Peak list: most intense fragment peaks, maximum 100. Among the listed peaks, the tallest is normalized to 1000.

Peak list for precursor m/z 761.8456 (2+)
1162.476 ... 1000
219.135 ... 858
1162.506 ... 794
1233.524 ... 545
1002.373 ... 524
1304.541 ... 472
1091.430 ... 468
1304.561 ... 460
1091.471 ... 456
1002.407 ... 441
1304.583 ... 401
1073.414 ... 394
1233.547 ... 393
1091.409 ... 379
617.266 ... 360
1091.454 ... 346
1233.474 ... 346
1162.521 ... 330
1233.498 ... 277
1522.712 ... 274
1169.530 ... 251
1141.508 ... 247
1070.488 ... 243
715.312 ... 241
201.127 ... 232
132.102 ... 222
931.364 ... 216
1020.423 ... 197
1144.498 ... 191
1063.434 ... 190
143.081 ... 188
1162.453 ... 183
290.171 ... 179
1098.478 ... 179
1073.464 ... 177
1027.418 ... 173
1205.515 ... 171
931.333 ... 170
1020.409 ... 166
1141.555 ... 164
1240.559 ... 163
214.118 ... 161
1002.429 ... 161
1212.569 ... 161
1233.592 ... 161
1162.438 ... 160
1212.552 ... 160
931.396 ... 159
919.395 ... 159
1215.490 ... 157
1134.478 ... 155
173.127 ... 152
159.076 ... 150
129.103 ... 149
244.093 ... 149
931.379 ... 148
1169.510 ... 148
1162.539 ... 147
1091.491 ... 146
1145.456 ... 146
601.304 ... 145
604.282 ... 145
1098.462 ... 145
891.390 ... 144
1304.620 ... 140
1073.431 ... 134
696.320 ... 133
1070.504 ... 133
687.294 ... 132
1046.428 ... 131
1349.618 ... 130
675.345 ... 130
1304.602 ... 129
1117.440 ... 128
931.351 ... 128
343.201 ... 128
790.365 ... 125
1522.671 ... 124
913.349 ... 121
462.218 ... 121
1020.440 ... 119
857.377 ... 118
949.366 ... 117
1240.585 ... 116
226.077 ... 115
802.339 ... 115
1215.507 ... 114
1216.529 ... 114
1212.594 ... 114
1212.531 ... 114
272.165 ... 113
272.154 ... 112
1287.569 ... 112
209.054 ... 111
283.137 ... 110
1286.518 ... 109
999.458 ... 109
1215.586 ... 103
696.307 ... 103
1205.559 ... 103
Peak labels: 1162.48 [b11]; 219.14 [y2]; 1233.52 [b12]; 1304.56 [b13]; 1002.41 [b9-H2O]; 617.27 [b12 2+]; 1091.45 [b10]; 1169.53 [b12-CH4SO]; 715.31 [b6]; 201.13 [y2-H2O]; 132.10 [y1]; 290.17 [y3]; 1020.41 [b9]; 1240.56 [b13-CH4SO]; 214.12 [int AAA]; 244.09 [b2]; 1145.46 [b11-NH3]; 1073.43 [b10-H2O]; 687.29 [b14-H2O 2+]; 931.35 [b8-H2O]; 343.20 [y4-H2O]; 790.37 [y9-H2O]; 462.22 [int ARSM[+15.9949]]; 949.37 [b8]; 802.34 [b7]; 1215.51 [b12-H2O]; 272.17 [y3-H2O]; 1286.52 [b13-H2O]; 696.31 [b14 2+]
Candidates:
#1 ENEDARSM[+15.9949]AAAAASL, 99%
Modified residues: oxidation on M8
Calculated monoisotopic mass: 1521.6729 Da
Mass error: +2.4 ppm
Explained intensity: 34%
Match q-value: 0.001
Source protein: Proton-transporting V-type ATPase complex assembly regulator TMEM9 (TMEM9, Q9P0T7)

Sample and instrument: The sample was obtained from Homo sapiens. HLA-DQ affinity purification with SPVL3 antibody from cell pellets, acid elution, offline C18 RP-HPLC fractionation at pH 2 (2-min fractions), with iRT peptides added; nanoLC C18 gradient, TripleTOF 5600, positive mode IDA with CID. No protease step here; the peptides were measured undigested. Instrument = TripleTOF 5600.